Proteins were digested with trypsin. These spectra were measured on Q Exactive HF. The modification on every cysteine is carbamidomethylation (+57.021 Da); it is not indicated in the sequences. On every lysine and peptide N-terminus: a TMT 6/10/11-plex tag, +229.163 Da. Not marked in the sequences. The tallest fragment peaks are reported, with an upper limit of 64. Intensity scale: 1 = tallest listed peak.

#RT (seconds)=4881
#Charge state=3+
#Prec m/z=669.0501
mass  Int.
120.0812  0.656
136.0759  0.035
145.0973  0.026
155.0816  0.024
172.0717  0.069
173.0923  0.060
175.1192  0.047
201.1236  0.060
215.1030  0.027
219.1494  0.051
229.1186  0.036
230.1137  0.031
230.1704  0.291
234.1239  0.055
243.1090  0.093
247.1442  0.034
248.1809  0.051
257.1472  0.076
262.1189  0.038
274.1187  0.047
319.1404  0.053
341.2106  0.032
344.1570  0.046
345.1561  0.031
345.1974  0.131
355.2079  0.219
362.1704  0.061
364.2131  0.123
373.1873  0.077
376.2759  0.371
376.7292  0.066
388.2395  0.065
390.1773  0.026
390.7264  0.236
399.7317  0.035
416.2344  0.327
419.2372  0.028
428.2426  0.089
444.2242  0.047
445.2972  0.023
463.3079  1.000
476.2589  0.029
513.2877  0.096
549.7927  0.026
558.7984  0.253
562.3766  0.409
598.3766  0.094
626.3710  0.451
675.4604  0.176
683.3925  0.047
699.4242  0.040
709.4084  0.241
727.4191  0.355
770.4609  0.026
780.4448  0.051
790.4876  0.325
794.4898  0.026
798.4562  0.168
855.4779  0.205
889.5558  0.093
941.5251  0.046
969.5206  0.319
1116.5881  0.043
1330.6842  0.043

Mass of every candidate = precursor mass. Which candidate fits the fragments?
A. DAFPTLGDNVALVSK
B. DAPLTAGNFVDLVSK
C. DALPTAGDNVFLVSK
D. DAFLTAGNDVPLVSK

(B)
Matches (b and y ions) = 7 for A, 16 for B, 11 for C and 7 for D.

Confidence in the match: secure, 99%
Annotated peaks:
463.31,y2
120.08,Imm-F
626.37,b4
562.38,y3
376.28,y1
727.42,b5
416.23,b2
790.49,y5
969.52,b8
230.17,cleaved tag
709.41,b5-H2O
855.48,b7
675.46,y4
798.46,b6
345.20,b1
513.29,b3
598.38,a4
243.11,int. AGN
889.56,y6
172.07,int. GN
388.24,a2
362.17,int. FVD
201.12,int. DL-CO
173.09,int. TA
234.12,int. NF-CO
319.14,int. GNF
219.15,int. FV-CO
780.44,b6-H2O
941.53,a8
344.16,int. TAGN
1116.59,b9
1330.68,b11
699.42,a5
262.12,int. NF
229.12,int. DL
247.14,int. FV
230.11,int. TAG
215.10,int. VD
770.46,a6
390.18,int. AGNF
145.10,int. TA-CO
155.08,int. TA-H2O
445.30,y2-H2O